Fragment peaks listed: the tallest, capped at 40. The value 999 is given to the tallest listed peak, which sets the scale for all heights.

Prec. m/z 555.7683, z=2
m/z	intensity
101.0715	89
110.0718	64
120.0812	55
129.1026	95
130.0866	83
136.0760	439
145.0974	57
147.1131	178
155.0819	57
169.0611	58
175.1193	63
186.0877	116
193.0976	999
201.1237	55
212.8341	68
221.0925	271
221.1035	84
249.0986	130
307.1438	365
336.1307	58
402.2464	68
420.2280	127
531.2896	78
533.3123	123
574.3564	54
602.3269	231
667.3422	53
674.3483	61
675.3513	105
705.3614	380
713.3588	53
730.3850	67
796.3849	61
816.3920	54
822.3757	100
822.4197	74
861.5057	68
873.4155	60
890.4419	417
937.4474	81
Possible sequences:
* GYGQGDLLC(+57.02)K	0.99
Elemental formula: C47H75N13O16S
Calculated monoisotopic mass: 1109.5175 Da
Mass error: +4.1 ppm
Bonds covered: 6 of 9
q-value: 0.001
Protein's organism: Legionella pneumophila
Observed mass: 1109.522 Da
Order not fixed by the main ion series: G1-Y2, G3-Q4, G5-D6
Explained peaks:
y1+ 147.1131
y2+ 307.1438
y3+ 420.2280
y4+ 533.3123
y6+ 705.3614
y8+ 890.4419
b2+ 221.0925
y1-H2O+ 129.1026
y1-NH3+ 130.0866
y7-NH3+ 816.3920
y8-NH3+ 873.4155
a2+ 193.0976
GQ internal 186.0877
imm Q 101.0715
imm Y 136.0760

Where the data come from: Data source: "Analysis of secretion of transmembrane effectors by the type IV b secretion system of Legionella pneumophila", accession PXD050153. Sampled organism(s): Legionella pneumophila. Protein digestion was performed with trypsin. Spectra from Q Exactive, fragmentation method HCD.